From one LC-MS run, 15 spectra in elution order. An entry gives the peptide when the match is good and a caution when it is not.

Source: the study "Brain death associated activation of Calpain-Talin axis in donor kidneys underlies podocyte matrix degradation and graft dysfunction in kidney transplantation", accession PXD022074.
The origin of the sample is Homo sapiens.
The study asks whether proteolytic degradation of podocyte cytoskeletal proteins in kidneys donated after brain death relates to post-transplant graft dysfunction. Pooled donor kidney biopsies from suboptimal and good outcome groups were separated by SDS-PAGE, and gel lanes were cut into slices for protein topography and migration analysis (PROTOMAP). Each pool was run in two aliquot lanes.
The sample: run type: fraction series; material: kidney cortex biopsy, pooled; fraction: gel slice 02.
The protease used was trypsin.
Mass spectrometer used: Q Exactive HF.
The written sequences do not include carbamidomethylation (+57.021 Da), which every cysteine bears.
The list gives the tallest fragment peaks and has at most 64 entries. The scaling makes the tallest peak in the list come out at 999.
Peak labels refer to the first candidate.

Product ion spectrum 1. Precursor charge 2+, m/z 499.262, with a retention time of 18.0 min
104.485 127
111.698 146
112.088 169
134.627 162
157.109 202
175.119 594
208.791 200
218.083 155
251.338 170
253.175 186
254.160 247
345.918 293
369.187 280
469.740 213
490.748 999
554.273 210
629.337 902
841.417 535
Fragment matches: 175.119: y1, 629.337: y6, 841.417: y8, 254.160: b2, 369.187: b3, 554.273: b5, 157.109: y1-H2O, 490.748: precursor-NH3++, 112.088: imm R-NH3
Assignment: RPDGQPATR
Confidence: high
Competing matches: n/a

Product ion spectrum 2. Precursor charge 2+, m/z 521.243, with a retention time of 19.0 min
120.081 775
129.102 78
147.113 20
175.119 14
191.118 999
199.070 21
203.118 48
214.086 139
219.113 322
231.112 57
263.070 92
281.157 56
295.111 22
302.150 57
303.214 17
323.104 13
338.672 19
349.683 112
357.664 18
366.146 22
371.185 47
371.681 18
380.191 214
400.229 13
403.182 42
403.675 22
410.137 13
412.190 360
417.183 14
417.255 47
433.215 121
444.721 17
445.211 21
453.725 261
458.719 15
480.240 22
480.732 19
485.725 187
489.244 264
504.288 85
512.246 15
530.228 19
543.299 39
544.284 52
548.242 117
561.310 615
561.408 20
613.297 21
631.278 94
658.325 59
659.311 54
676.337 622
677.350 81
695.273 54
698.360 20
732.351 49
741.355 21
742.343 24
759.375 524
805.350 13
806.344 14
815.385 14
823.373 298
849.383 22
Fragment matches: 147.113: y1, 303.214: y2, 417.255: y3, 504.288: y4, 561.310: y5, 281.157: y5++, 676.337: y6, 338.672: y6++, 823.373: y7, 412.190: y7++, 485.725: y8++, 219.113: b2, 366.146: b3, 129.102: y1-H2O, 400.229: y3-NH3, 543.299: y5-H2O, 544.284: y5-NH3, 658.325: y6-H2O, 659.311: y6-NH3, 759.375: y7-CH4SO, 806.344: y7-NH3, 380.191: y7-CH4SO++, 403.182: y7-H2O++, 403.675: y7-NH3++, 453.725: y8-CH4SO++, 302.150: b3-CH4SO, 191.118: a2, 489.244: precursor-CH4SO++, 263.070: internal M[Oxidation]D, 295.111: internal FM[Oxidation], 410.137: internal FM[Oxidation]D, 120.081: imm F
Assignment: AFM[Oxidation]DGSNRK
Confidence: high
Competing matches: n/a

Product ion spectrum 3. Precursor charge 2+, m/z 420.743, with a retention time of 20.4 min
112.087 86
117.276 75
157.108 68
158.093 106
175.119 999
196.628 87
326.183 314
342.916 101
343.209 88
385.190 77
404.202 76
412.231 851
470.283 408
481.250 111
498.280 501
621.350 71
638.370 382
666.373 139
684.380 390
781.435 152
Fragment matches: 175.119: y1, 343.209: y3, 684.380: y7, 385.190: b4, 498.280: b5, 666.373: b7, 157.108: y1-H2O, 158.093: y1-NH3, 326.183: y3-NH3, 481.250: b5-NH3, 470.283: a5, 638.370: a7, 412.231: precursor-NH3++, 112.087: imm R-NH3
Assignment: RGGNLPAR
Confidence: high
Competing matches: n/a

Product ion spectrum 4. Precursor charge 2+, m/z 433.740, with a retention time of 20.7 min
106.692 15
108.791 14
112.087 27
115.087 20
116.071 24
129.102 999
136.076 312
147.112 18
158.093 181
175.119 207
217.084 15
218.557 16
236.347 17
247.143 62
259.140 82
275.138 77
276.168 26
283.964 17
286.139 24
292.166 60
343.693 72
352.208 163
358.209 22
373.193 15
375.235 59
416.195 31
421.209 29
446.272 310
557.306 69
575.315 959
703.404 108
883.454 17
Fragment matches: 175.119: y1, 276.168: y2, 375.235: y3, 446.272: y4, 575.315: y5, 703.404: y6, 352.208: y6++, 292.166: b2, 421.209: b3, 158.093: y1-NH3, 259.140: y2-NH3, 358.209: y3-NH3, 557.306: y5-H2O, 343.693: y6-NH3++, 275.138: b2-NH3, 112.087: imm R-NH3, 136.076: imm Y
Assignment: YKEAVTR
Confidence: high
Competing matches: n/a

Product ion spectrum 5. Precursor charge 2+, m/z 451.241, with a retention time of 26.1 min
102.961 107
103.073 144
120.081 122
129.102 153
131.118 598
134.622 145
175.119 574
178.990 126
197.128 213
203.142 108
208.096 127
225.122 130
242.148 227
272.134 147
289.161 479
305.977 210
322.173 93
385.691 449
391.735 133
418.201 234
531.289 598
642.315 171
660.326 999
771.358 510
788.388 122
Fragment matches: 175.119: y1, 289.161: y2, 418.201: y3, 531.289: y4, 660.326: y5, 788.388: y6, 242.148: b2, 272.134: y2-NH3, 642.315: y5-H2O, 771.358: y6-NH3, 385.691: y6-H2O++, 225.122: b2-NH3
Assignment: LQELENR
Confidence: high
Competing matches: n/a

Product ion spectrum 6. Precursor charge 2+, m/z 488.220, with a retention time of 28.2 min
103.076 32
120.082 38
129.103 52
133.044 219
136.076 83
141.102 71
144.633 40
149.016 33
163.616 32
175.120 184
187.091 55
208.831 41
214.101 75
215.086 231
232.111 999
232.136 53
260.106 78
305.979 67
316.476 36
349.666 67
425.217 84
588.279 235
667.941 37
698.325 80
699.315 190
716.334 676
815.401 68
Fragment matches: 175.120: y1, 425.217: y3, 588.279: y4, 716.334: y5, 815.401: y6, 260.106: b2, 698.325: y5-H2O, 699.315: y5-NH3, 349.666: y5-H2O++, 133.044: a1, 232.111: a2, 136.076: imm Y
Assignment: CVQYSYR
Confidence: high
Competing matches: n/a

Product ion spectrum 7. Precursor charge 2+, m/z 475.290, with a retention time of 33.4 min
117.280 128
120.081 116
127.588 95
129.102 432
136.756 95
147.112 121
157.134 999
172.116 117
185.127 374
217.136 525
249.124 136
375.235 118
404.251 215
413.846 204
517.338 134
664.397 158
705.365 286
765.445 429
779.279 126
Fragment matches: 147.112: y1, 404.251: y3, 517.338: y4, 664.397: y5, 765.445: y6, 185.127: b2, 129.102: y1-H2O, 157.134: a2, 249.124: internal TF, 120.081: imm F
Assignment: ALTFIKEK
Confidence: high
Competing matches: n/a

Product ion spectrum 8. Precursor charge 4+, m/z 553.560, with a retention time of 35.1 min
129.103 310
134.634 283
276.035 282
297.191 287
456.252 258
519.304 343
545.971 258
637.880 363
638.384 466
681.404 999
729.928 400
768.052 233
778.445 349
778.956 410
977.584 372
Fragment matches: 456.252: y4, 681.404: y6, 977.584: y9, 637.880: y12++, 729.928: y14++, 778.445: y15++, 519.304: y15+++, 297.191: internal PAK, 638.384: y12++ M+1
Assignment: ESVAATPPPSPSLPAKPKPPSR
Confidence: fairly high
Competing matches: n/a

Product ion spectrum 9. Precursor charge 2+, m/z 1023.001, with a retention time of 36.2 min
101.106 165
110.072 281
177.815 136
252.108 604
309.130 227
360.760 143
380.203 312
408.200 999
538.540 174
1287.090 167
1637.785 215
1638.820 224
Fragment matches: 1637.785: y15, 252.108: b2, 309.130: b3, 408.200: b4, 380.203: a4, 101.106: imm K, 110.072: imm H
Assignment: HNGVPSQTSPTVTYDSNLK
Confidence: low
Competing matches: n/a

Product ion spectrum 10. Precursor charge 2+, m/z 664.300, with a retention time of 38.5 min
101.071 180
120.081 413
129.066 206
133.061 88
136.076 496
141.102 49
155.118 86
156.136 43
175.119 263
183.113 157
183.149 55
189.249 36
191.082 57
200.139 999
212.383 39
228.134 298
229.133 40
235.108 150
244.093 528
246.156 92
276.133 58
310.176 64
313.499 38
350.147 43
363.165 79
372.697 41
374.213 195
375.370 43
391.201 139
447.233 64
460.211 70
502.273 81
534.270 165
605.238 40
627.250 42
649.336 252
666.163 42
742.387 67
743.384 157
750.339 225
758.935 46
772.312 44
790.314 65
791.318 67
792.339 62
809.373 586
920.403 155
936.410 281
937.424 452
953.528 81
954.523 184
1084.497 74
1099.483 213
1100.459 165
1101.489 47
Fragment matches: 175.119: y1, 246.156: y2, 374.213: y3, 502.273: y4, 649.336: y5, 809.373: y6, 937.424: y7, 1084.497: y8, 129.066: b2, 244.093: b3, 229.133: y2-NH3, 792.339: y6-NH3, 920.403: y7-NH3, 101.071: a2, 276.133: internal FQ, 120.081: imm F
Assignment: GADFQCFQQAR
Confidence: fairly high
Competing matches: n/a
Likely interfering peptide: NLYWTDSHYK, charge 2, m/z 663.81; its peaks: 228.134: b2, 310.176: y2, 447.233: y3, 534.270: y4, 750.339: y6, 1099.483: y8

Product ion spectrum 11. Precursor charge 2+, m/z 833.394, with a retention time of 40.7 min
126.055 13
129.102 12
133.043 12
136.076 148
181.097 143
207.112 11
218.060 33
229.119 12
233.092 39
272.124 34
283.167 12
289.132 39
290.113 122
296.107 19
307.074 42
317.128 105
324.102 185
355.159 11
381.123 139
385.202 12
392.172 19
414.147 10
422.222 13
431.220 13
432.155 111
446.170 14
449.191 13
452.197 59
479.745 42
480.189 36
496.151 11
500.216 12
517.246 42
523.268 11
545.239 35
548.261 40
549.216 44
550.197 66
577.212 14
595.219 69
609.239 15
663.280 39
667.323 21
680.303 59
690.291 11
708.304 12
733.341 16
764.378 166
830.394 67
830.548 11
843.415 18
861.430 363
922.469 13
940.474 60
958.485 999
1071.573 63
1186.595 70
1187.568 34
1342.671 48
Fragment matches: 422.222: y4, 523.268: y5, 667.323: y7, 764.378: y8, 861.430: y9, 431.220: y9++, 958.485: y10, 479.745: y10++, 1071.573: y11, 1186.595: y12, 1342.671: y14, 324.102: b2, 381.123: b3, 480.189: b4, 595.219: b5, 708.304: b6, 129.102: y1-H2O, 843.415: y9-H2O, 940.474: y10-H2O, 577.212: b5-H2O, 690.291: b6-H2O, 296.107: a2, 452.197: a4, 680.303: a6, 218.060: internal CG, 229.119: internal DL, 272.124: internal GVD, 317.128: internal CGV, 432.155: internal CGVD, 133.043: imm C(cam), 136.076: imm Y
Assignment: YCGVDLPPPGSTTSSK
Confidence: high
Competing matches: n/a

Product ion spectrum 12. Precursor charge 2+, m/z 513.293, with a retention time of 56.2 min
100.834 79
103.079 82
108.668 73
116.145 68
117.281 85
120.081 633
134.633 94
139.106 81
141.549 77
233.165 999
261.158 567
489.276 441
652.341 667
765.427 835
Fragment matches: 489.276: y5, 652.341: y6, 765.427: y7, 261.158: b2, 233.165: a2, 120.081: imm F
Assignment: FLLYGLSGR
Confidence: fairly high
Competing matches: n/a

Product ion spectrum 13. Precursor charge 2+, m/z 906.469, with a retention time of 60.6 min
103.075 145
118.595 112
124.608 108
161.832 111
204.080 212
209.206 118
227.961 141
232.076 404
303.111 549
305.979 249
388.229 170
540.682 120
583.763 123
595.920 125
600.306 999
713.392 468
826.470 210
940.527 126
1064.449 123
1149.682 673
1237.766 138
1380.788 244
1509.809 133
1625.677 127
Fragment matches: 388.229: y3, 600.306: y5, 713.392: y6, 826.470: y7, 1149.682: y10, 1380.788: y13, 1509.809: y14, 232.076: b2, 303.111: b3, 204.080: a2
Assignment: CAAEGSSPLLLLPDNVR
Confidence: high
Competing matches: n/a

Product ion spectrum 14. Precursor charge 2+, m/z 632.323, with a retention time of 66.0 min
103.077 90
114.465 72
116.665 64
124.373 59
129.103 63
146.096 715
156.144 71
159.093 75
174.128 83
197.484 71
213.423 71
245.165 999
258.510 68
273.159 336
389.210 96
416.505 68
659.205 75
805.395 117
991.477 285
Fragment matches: 991.477: y9, 273.159: b3, 245.165: a3
Assignment: KGSPVLTDSM[Oxidation]GR
Confidence: low
Competing matches: n/a

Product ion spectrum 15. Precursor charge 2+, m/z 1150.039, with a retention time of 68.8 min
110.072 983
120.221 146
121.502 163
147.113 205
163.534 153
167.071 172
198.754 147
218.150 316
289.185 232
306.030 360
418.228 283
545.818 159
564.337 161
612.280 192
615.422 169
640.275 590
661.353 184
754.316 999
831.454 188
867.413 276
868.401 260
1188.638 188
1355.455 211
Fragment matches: 147.113: y1, 218.150: y2, 289.185: y3, 418.228: y4, 661.353: y7, 831.454: y9, 640.275: b5, 754.316: b6, 867.413: b7, 612.280: a5, 110.072: imm H
Assignment: [Gln->pyro-Glu]-QYDIHNLYGYSMAVATAEAAK
Confidence: fairly high
Competing matches: n/a